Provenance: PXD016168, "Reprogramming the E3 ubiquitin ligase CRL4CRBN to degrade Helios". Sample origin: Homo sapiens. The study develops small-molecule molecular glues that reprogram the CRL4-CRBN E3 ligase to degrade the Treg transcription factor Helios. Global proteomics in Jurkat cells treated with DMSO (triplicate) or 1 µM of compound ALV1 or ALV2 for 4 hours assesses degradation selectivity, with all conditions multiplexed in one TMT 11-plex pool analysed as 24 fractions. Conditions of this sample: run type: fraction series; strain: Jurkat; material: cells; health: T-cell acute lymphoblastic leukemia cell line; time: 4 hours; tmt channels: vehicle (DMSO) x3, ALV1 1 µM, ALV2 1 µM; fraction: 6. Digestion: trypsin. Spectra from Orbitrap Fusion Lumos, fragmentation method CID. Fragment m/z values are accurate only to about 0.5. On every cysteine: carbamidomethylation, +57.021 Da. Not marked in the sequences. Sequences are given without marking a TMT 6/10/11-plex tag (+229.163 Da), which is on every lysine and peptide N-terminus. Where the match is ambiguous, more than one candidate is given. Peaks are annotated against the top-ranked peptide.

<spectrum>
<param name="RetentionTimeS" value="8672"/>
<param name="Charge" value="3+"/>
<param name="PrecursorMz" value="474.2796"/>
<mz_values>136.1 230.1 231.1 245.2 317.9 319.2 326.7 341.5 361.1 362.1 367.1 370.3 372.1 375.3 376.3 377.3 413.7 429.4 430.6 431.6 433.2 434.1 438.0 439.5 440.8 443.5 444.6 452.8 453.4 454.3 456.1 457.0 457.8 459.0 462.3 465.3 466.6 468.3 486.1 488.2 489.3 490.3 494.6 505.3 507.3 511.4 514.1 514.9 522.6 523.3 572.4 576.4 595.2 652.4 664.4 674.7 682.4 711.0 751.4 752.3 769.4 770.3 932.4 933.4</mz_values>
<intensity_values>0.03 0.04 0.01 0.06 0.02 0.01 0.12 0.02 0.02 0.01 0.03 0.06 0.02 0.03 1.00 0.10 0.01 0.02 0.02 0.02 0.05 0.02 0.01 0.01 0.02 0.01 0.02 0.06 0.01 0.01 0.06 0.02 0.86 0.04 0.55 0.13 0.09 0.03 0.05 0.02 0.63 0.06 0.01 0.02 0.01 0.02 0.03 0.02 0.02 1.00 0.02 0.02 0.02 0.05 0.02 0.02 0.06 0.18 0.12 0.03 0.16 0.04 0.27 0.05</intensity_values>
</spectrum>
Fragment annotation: y1 at 376.3, b7++ at 523.3, b6-H2O++ at 457.8, y2 at 489.3, b6 at 932.4, b5 at 769.4, b5-H2O at 751.4, y3++ at 326.7, y1 isotope at 377.3, b6++ at 466.6, y2 isotope at 490.3, b4 at 682.4, y2++ at 245.2, y4++ at 370.3, y3 at 652.4, b6 isotope at 933.4, b5 isotope at 770.3, b5-H2O isotope at 752.3, imm. Y at 136.1
Possible sequences:
#1 AFFSSYLK | 98%
Molecular formula: C64[13C]8H107N11[15N]2O16; Intensity explained: 72%; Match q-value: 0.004; Organism: Homo sapiens; Residues the ladder does not order: A1-S4